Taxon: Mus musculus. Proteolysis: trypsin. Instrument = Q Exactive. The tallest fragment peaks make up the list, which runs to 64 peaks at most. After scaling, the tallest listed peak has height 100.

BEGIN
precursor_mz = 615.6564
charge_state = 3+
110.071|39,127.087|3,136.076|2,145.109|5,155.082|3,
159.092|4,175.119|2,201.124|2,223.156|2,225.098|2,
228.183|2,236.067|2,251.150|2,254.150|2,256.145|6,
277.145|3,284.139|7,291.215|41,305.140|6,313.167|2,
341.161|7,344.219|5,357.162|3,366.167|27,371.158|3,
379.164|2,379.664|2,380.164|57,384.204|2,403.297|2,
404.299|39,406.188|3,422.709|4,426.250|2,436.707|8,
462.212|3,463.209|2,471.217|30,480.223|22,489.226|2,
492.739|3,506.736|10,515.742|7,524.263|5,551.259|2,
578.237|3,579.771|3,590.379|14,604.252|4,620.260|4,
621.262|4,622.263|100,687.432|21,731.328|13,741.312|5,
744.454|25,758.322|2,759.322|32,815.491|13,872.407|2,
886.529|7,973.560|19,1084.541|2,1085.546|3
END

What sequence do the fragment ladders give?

At charge 3+, a precursor m/z of 615.6564 gives a neutral mass of 1843.947 Da.

Reading the y ions from the C-terminus, with water plus a proton (19.018) as the start:
y1 291.215: +272.197 = K(+144.10)
y2 404.299: +113.084 = L/I
y3 590.379: +186.080 = W
y4 687.432: +97.053 = P
y5 744.454: +57.022 = G
y6 815.491: +71.037 = A
y7 886.529: +71.038 = A
y8 973.560: +87.031 = S
The whole peptide (MH+) lies 871.39 above the last y ion, matching residues not identified by this step

For the b series, read from the N-terminus and start from a proton (1.007):
b1 305.140: +304.133 = C(+57.02) with the terminal +144.10
b2 406.188: +101.048 = T
b4 622.263: +216.075 = perhaps D + T, or E + S (order unknown)
b5 759.322: +137.059 = H
b6 872.407: +113.085 = L/I

These steps get as far as [+144.1021]-C[+57.0215]T[gap 216.075]HLSAAGPWLK[+144.1021], leaving the gaps open. Read L as L or I.

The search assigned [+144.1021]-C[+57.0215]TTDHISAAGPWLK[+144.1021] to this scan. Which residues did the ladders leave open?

216.075: TD, 216.075 by calculation
The peptide's calculated mass is 1843.949 Da.

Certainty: very strong
Annotated peaks: immonium H 110.071, internal-GP-CO 127.087, intact tag 145.109, internal-GP 155.082, immonium W 159.092, internal-IS 201.124, internal-HI-CO 223.156, internal-HI 251.150, internal-PW-CO 256.145, a1 277.145, internal-PW 284.139, y1 291.215, b1 305.140, internal-GPW 341.161, y4^2+ 344.219, b5-H2O^2+ 371.158, b5^2+ 380.164, y2 404.299, b2 406.188, b6^2+ 436.707, b7-H2O^2+ 471.217, b7^2+ 480.223, b3-H2O 489.226, b8-H2O^2+ 506.736, b8^2+ 515.742, b9^2+ 551.259, b10^2+ 579.771, y3 590.379, b4-H2O 604.252, b4 622.263, y4 687.432, a5 731.328, b5-H2O 741.312, y5 744.454, b5 759.322, y6 815.491, b6 872.407, y7 886.529, y8 973.560